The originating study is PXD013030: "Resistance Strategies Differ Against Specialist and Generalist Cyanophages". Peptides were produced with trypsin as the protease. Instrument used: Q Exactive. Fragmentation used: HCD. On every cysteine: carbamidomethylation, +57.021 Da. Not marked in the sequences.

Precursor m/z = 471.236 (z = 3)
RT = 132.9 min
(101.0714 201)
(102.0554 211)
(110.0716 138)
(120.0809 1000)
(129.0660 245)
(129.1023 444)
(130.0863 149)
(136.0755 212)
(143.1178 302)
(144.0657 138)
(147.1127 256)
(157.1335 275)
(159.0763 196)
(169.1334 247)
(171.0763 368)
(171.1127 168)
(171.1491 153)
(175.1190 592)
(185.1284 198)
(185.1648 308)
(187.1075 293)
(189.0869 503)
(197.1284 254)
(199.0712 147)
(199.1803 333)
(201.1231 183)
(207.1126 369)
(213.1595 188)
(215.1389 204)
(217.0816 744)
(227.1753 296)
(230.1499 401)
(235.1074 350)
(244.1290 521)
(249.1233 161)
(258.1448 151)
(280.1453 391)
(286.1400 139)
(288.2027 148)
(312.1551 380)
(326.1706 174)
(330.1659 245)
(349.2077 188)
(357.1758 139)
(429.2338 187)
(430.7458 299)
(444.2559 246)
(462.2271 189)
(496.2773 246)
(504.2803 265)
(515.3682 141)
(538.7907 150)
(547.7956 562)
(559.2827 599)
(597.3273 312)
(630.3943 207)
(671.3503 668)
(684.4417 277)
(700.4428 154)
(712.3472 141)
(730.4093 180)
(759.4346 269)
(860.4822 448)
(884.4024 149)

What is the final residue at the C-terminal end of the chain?
K, lysine.

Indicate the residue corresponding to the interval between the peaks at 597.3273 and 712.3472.
Gap: 115.0199 | Match: aspartate (D) | Residue mass: 115.0269

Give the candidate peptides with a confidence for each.
DTLVVGDDTFTTK [0.99]

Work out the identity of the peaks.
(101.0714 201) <none>
(102.0554 211) <none>
(110.0716 138) <none>
(120.0809 1000) <Imm-F>
(129.0660 245) <none>
(129.1023 444) <y1-H2O+>
(130.0863 149) <y1-NH3+>
(136.0755 212) <none>
(143.1178 302) <none>
(144.0657 138) <none>
(147.1127 256) <y1+>
(157.1335 275) <none>
(159.0763 196) <none>
(169.1334 247) <none>
(171.0763 368) <none>
(171.1127 168) <none>
(171.1491 153) <none>
(175.1190 592) <none>
(185.1284 198) <none>
(185.1648 308) <none>
(187.1075 293) <none>
(189.0869 503) <a2+>
(197.1284 254) <none>
(199.0712 147) <b2-H2O+>
(199.1803 333) <none>
(201.1231 183) <none>
(207.1126 369) <none>
(213.1595 188) <none>
(215.1389 204) <none>
(217.0816 744) <b2+>
(227.1753 296) <none>
(230.1499 401) <y2-H2O+>
(235.1074 350) <none>
(244.1290 521) <none>
(249.1233 161) <none>
(258.1448 151) <none>
(280.1453 391) <none>
(286.1400 139) <none>
(288.2027 148) <none>
(312.1551 380) <b3-H2O+>
(326.1706 174) <none>
(330.1659 245) <b3+>
(349.2077 188) <y3+>
(357.1758 139) <none>
(429.2338 187) <b4+>
(430.7458 299) <none>
(444.2559 246) <none>
(462.2271 189) <none>
(496.2773 246) <y4+>
(504.2803 265) <none>
(515.3682 141) <none>
(538.7907 150) <none>
(547.7956 562) <none>
(559.2827 599) <none>
(597.3273 312) <y5+>
(630.3943 207) <none>
(671.3503 668) <none>
(684.4417 277) <none>
(700.4428 154) <none>
(712.3472 141) <y6+>
(730.4093 180) <none>
(759.4346 269) <none>
(860.4822 448) <none>
(884.4024 149) <y8+>
Another precursor seems to contribute: TDVSFTEDVLKR (3+), giving y1+ 175.1190, y4+ 515.3682, y5+ 630.3943, y6+ 759.4346, y7+ 860.4822